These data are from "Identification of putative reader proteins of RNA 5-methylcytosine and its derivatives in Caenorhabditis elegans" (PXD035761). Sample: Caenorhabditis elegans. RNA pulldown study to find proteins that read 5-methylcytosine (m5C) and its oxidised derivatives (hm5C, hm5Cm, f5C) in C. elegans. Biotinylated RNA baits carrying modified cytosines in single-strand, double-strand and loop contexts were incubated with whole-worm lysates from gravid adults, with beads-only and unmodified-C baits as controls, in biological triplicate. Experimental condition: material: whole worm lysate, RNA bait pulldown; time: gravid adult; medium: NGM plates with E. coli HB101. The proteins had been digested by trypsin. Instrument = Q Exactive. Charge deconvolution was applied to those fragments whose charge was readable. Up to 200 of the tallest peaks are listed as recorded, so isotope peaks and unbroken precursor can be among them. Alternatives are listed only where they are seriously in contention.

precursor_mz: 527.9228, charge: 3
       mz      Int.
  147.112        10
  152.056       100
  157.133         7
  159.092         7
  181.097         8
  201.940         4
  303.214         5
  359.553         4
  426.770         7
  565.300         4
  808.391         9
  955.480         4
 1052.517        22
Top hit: ESALEPFNEFDRK
Conf.: 99%
Modified residues: none; Elemental formula: C70H104N18O24; Calculated monoisotopic mass: 1580.7471 Da; Precursor mass error: -0.3 ppm; Bonds covered: 5 of 12; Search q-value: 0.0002; From protein: tRNA (uracil(54)-C(5))-methyltransferase (trm-2a, Q9N5L0); Protein positions: 244-256; Precursor neutral mass: 1580.747 Da; Residues the ladder does not order: E1-E5, P6-F7, N8-E9, F10-D11
Interpreted peaks: [(147.112, "y1"), (303.214, "y2"), (565.300, "y4"), (808.391, "y6"), (1052.517, "y8")]